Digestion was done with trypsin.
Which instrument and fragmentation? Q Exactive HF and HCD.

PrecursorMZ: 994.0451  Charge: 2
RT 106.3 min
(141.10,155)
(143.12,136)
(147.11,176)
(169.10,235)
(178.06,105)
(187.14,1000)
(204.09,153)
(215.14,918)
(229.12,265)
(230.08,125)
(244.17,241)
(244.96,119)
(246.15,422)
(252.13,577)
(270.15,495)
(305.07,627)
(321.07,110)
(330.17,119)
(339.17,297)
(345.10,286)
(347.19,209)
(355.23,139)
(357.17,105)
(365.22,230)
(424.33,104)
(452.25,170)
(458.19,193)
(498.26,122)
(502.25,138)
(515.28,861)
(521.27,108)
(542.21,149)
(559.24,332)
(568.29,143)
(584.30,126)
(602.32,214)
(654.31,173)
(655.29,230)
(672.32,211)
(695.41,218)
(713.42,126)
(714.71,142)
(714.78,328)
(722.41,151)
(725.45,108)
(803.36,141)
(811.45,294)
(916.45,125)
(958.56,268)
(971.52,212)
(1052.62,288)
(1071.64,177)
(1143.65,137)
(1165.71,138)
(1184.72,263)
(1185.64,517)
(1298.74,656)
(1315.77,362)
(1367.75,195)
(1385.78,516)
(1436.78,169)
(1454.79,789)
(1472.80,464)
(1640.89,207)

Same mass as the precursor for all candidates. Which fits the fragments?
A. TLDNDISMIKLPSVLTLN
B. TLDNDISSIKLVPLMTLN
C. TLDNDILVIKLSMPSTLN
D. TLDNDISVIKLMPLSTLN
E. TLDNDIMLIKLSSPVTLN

Candidate E. Matched b and y ions stand at 8 for A, 8 for B, 8 for C, 9 for D and 13 for E.

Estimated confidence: 0.99
Assignments: 187.14: a2+, 215.14: b2+, 229.12: y2-NH3+, 246.15: y2+, 330.17: b3+, 345.10: internal-DND, 347.19: y3+, 458.19: internal-LDND, 542.21: b5-NH3+, 559.24: b5+, 654.31: b6-H2O+, 655.29: b6-NH3+, 672.32: b6+, 803.36: b7+, 916.45: b8+, 958.56: y9+, 1071.64: y10+, 1184.72: y11+, 1298.74: y12-NH3+, 1315.77: y12+, 1640.89: b15+